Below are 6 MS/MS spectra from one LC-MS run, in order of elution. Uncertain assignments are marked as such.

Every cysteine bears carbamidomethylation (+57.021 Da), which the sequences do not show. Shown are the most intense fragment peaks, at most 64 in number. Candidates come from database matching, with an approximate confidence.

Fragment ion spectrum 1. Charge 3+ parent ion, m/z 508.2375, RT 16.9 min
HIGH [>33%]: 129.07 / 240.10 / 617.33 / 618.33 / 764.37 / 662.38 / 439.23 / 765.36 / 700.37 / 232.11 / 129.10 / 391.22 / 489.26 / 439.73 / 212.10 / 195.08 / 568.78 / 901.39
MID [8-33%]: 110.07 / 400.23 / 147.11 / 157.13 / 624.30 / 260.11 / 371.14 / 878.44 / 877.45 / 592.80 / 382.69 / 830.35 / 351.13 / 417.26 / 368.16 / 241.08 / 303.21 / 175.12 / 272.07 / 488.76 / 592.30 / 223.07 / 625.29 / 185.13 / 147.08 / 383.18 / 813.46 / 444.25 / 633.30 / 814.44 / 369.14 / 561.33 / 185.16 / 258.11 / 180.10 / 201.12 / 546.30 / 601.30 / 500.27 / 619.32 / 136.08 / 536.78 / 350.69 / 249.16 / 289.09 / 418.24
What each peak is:
* 147.11 = y1
* 303.21 = y2
* 417.26 = y3
* 546.30 = y4
* 617.33 = y5
* 764.37 = y6
* 382.69 = y6 2+
* 877.45 = y7
* 439.23 = y7 2+
* 488.76 = y8 2+
* 568.78 = y9 2+
* 633.30 = y10 2+
* 258.11 = b2
* 129.10 = y1-H2O
* 400.23 = y3-NH3
* 700.37 = y6-CH4SO
* 350.69 = y6-CH4SO 2+
* 813.46 = y7-CH4SO
* 536.78 = y9-CH4SO 2+
* 601.30 = y10-CH4SO 2+
* 624.30 = y10-H2O 2+
* 240.10 = b2-H2O
* 241.08 = b2-NH3
* 369.14 = b3-H2O
Putative peptide: EQQ[Deamidated]CVIM[Oxidation]AENRK
P(correct): 90%
Other contenders: none in contention
Bond coverage: 10 of 11

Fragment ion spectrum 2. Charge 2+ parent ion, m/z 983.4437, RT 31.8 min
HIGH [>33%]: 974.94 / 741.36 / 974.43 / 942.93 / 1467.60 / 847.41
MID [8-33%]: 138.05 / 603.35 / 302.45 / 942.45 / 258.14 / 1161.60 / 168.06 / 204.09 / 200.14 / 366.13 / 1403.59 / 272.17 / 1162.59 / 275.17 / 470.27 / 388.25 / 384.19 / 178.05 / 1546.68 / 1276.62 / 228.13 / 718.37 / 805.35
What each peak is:
* 275.17 = y2
* 388.25 = y3
* 603.35 = y5
* 718.37 = y6
* 847.41 = y7
* 1161.60 = y9
* 1276.62 = y10
* 805.35 = y13 2+
* 228.13 = b2
* 258.14 = y2-NH3
* 200.14 = a2
* 974.43 = p-H2O 2+
* 974.94 = p-NH3 2+
Putative peptide: QVEGM[Oxidation]EDWKQ[Deamidated]DSQLQK
P(correct): 98%
Other contenders: none in contention
Bond coverage: 9 of 15 | Species: Homo sapiens

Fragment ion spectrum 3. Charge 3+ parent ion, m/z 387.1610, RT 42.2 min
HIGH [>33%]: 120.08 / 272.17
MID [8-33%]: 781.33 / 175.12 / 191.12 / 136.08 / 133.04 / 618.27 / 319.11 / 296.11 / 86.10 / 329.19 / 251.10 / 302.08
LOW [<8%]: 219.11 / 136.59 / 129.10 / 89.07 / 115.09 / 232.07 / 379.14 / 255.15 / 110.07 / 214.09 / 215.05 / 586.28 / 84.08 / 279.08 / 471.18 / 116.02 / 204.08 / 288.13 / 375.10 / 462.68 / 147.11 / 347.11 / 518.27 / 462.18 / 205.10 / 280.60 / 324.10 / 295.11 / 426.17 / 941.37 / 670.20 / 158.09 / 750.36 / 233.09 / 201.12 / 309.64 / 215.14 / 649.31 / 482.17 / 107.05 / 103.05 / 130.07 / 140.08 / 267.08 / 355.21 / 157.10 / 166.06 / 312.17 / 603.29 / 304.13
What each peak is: no assignments
Putative peptide: unknown

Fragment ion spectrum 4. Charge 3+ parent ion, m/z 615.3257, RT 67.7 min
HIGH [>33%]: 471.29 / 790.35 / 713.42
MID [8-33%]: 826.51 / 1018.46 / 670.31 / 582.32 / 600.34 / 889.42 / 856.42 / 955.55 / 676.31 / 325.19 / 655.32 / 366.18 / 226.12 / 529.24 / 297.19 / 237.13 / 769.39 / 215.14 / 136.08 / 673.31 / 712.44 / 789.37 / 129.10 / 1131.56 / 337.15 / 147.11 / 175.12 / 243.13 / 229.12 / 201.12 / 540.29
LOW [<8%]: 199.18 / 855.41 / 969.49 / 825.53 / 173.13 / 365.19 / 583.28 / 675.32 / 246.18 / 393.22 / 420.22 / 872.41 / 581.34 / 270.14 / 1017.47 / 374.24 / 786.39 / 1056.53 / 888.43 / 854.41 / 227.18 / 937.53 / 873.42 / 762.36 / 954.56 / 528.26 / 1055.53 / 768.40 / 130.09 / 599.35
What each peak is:
* 147.11 = y1
* 246.18 = y2
* 374.24 = y4
* 471.29 = y5
* 600.34 = y6
* 713.42 = y7
* 826.51 = y8
* 955.55 = y9
* 237.13 = b2
* 366.18 = b3
* 529.24 = b4
* 676.31 = b5
* 790.35 = b6
* 889.42 = b7
* 1018.46 = b8
* 1131.56 = b9
* 129.10 = y1-H2O
* 130.09 = y1-NH3
* 937.53 = y9-H2O
* 762.36 = a6
* 199.18 = internal LI-CO
* 201.12 = internal VE-CO
* 215.14 = internal EL-CO
* 226.12 = internal PGA
* 227.18 = internal LI
* 229.12 = internal VE
* 243.13 = internal EL
* 325.19 = internal PGAV
* 136.08 = Y immonium
Putative peptide: VHQ[Deamidated]YFNVELIQ[Deamidated]PGAVK
P(correct): 75%
Other contenders: VHQYFN[Deamidated]VELIQ[Deamidated]PGAVK - 15%
The doubt is over which residue is modified.
Species: Homo sapiens

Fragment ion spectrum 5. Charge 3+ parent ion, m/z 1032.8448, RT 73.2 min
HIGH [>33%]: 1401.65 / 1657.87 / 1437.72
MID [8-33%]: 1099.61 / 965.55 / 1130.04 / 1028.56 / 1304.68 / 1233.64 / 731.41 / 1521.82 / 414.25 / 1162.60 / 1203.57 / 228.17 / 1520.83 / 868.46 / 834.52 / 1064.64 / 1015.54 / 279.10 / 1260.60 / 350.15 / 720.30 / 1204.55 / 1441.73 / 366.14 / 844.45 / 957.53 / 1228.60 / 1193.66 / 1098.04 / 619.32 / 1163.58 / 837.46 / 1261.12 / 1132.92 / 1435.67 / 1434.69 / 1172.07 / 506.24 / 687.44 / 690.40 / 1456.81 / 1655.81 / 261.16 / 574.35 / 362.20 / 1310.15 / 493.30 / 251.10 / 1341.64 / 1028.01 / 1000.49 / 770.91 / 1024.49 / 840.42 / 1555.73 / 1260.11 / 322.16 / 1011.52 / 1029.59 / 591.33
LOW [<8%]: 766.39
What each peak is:
* 261.16 = y2
* 362.20 = y3
* 731.41 = y7
* 868.46 = y8
* 1015.54 = y9
* 1162.60 = y10
* 1233.64 = y11
* 1304.68 = y12
* 1441.73 = y13
* 770.91 = y14 2+
* 1655.81 = y15
* 1028.01 = y19 2+
* 1130.04 = y21 2+
* 1203.57 = y22 2+
* 1260.11 = y23 2+
* 1434.69 = y25 2+
* 228.17 = b2
* 414.25 = b3
* 690.40 = b5
* 837.46 = b6
* 1341.64 = b11
* 1555.73 = b13
* 1098.04 = y21-CH4SO 2+
* 1024.49 = b8-NH3
* 591.33 = internal KWYL
Putative peptide: VKWYLFGM[Oxidation]GNEVDVHAAFFHGQALTNK picked at isotope +1
P(correct): 99%
Other contenders: none in contention
Bond coverage: 18 of 26 | Species: Homo sapiens

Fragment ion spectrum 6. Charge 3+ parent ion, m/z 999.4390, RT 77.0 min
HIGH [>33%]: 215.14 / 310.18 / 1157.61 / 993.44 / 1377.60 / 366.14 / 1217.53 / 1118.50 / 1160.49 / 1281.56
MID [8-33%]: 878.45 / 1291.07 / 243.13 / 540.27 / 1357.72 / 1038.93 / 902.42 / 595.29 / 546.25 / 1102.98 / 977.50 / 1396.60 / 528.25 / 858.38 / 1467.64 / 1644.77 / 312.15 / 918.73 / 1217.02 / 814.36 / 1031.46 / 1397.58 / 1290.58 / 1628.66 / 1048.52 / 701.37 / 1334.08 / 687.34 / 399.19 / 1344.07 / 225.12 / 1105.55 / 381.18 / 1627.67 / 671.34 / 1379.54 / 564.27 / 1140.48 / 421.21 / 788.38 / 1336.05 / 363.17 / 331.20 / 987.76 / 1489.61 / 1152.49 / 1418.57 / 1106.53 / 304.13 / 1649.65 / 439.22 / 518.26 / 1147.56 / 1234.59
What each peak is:
* 310.18 = y2
* 439.22 = y3
* 540.27 = y4
* 687.34 = y5
* 788.38 = y6
* 902.42 = y7
* 1031.46 = y8
* 1118.50 = y9
* 1281.56 = y10
* 1418.57 = y11
* 1489.61 = y12
* 1649.65 = y13
* 1038.93 = y17 2+
* 1102.98 = y18 2+
* 1160.49 = y19 2+
* 1217.02 = y20 2+
* 1290.58 = y21 2+
* 1334.08 = y22 2+
* 1377.60 = y23 2+
* 918.73 = y23 3+
* 243.13 = b2
* 564.27 = b5
* 977.50 = b9
* 1105.55 = b10
* 1234.59 = b11
* 858.38 = b15 2+
* 1344.07 = b23 2+
* 421.21 = y3-H2O
* 225.12 = b2-H2O
* 312.15 = b3-H2O
* 399.19 = b4-H2O
* 546.25 = b5-H2O
* 215.14 = a2
* 993.44 = p-H2O 3+
* 363.17 = internal NTF
* 1217.53 = y20 2+ iso1
* 1291.07 = y21 2+ iso1
Putative peptide: ELSSFIDKGQELCADYSENTFTEYK with a sodium ion in place of a proton (+21.982 Da) (unlocalised)
P(correct): 90%
Other contenders: none in contention
Species: Homo sapiens

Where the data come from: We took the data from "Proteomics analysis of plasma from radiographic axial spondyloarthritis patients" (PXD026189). The biological material was derived from Homo sapiens. Plasma proteomics of biologic-naive axial spondyloarthritis patients before and during treatment with the TNF inhibitor adalimumab, sampled at baseline, day 3-5, week 2 and week 14. Patients were classified as responders or non-responders by ASAS20 at week 14 to find markers of treatment effect and response. Experimental condition: material: depleted plasma; treatment: adalimumab; clinical group: axial spondyloarthritis, non-responder. Protease used: trypsin. The data come from Q Exactive HF.